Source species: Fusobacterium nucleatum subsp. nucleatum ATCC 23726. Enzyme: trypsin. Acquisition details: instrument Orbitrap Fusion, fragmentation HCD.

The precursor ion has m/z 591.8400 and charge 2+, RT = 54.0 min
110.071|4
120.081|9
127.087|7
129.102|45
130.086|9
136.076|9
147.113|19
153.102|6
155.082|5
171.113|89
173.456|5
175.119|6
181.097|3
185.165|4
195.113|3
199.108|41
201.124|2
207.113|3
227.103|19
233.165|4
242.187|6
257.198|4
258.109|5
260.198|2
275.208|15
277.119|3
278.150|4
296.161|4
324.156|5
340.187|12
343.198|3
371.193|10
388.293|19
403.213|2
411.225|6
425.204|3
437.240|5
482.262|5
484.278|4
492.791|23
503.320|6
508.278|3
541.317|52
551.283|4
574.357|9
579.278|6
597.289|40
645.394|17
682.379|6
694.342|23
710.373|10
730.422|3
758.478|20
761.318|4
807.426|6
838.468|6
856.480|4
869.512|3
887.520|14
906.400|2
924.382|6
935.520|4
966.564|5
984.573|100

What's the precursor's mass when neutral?
Take the m/z, subtract 1.00728, multiply what remains by 2, and you get 1181.665 Da.

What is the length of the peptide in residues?
A total of 11 residues.

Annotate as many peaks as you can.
[(147.113, "y1 +K"), (275.208, "y2 +K"), (388.293, "y3 +I"), (503.320, "y4 +D"), (574.357, "y5 +A"), (645.394, "y6 +A"), (758.478, "y7 +L"), (887.520, "y8 +E"), (984.573, "y9 +P"), (492.791, "y9²⁺"), (541.317, "y10²⁺ +P"), (199.108, "b2 +TP"), (296.161, "b3 +P"), (425.204, "b4 +E"), (129.102, "y1-H2O"), (130.086, "y1-NH3"), (257.198, "y2-H2O"), (869.512, "y8-H2O"), (966.564, "y9-H2O"), (484.278, "y9-NH3²⁺"), (181.097, "b2-H2O"), (278.150, "b3-H2O"), (171.113, "a2"), (195.113, "internal-PP"), (227.103, "internal-PE"), (242.187, "internal-IK"), (258.109, "internal-AAD"), (324.156, "internal-PPE"), (340.187, "internal-PEL"), (371.193, "internal-LAAD"), (411.225, "internal-PELA"), (437.240, "internal-PPEL"), (482.262, "internal-PELAA"), (508.278, "internal-PPELA"), (597.289, "internal-PELAAD")]

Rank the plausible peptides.
TPPELAADIKK, 99%

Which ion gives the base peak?
The ion observed at m/z 984.573 is y9. It represents the last 9 residues (PELAADIKK), charge 1+.

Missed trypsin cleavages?
Count: 1. Location: after K10.